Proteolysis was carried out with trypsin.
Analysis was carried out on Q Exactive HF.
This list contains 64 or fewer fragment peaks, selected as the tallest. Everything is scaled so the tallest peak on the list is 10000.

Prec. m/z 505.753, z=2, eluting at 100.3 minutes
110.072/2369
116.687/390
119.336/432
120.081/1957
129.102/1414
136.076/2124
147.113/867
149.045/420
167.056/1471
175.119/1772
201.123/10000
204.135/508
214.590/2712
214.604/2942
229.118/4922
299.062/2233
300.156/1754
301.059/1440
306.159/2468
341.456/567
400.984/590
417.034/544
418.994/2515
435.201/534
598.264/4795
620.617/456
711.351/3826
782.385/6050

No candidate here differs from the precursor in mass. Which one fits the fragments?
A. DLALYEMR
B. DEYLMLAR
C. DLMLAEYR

Option A: DLALYEMR. Matches (b and y ions) = 8 for A, 1 for B and 3 for C.

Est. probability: 0.99
Explained peaks:
  201.123 a2
  782.385 y6
  229.118 b2
  598.264 y4
  711.351 y5
  306.159 y2
  136.076 immonium Y
  175.119 y1
  300.156 b3
  435.201 y3